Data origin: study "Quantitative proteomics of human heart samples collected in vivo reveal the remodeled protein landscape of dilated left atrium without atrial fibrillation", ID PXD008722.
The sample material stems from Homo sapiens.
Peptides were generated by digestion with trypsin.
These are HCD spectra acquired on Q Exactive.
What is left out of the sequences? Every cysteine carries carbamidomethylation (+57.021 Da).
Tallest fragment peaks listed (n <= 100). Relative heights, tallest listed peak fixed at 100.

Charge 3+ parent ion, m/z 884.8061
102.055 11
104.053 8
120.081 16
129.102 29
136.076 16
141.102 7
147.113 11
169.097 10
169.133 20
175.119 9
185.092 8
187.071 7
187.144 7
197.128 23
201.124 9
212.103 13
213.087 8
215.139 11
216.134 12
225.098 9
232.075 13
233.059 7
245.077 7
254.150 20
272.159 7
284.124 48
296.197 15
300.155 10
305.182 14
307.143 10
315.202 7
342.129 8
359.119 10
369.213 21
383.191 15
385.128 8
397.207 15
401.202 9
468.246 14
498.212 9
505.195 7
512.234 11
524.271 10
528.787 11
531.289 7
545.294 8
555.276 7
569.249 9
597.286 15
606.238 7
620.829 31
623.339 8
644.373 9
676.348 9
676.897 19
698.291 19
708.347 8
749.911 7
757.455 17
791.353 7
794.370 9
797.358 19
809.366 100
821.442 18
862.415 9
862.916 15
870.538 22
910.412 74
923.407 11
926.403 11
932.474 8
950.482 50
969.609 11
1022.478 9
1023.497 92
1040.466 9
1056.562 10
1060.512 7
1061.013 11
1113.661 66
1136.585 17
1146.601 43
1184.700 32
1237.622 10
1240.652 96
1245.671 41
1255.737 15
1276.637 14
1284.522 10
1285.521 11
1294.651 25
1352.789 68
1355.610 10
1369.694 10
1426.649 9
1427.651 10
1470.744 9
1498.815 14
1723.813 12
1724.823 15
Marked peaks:
ion	m/z
y1	147.113
y3	305.182
y4	468.246
y5	597.286
y7	809.366
y8	910.412
y9	1023.497
y10	1136.585
y11	1237.622
y12	1294.651
b2	216.134
b3	315.202
b5	545.294
b7	821.442
b8	950.482
b9^2	524.271
b10	1146.601
b11	1245.671
b11^2	623.339
y1-H2O	129.102
y7-H2O	791.353
y12-H2O	1276.637
b8-H2O	932.474
b14-H2O	1498.815
b14-H2O^2	749.911
LGT-H2O internal	254.150
LGT internal	272.159
PVV internal	296.197
PDE internal	342.129
PDEY internal	505.195
PDEYT internal	606.238
imm E	102.055
imm Y	136.076
Possible sequences: {"SKVTEYLEPVVLGTIITPDEYTGK": "99%"}
Intensity explained: 42% | Cleavages seen: 18 of 23 | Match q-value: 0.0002 | Protein: Translation factor GUF1, mitochondrial (GUF1, Q8N442) | Residues: 464-487 | Protein's organism: Homo sapiens | Stretches of unproven order: S1-K2, T4-E5, Y6-L7, P18-D19, T22-G23
Probably mixed in: ACANPAAGSVILLENLR, charge 2, m/z 884.97; its peaks: y1 175.119, b2 232.075, y4 531.289, y5 644.373, y6 757.455, y7 870.538, y8 969.609, y10 1113.661, y11 1184.700, y12 1255.737, y13 1352.789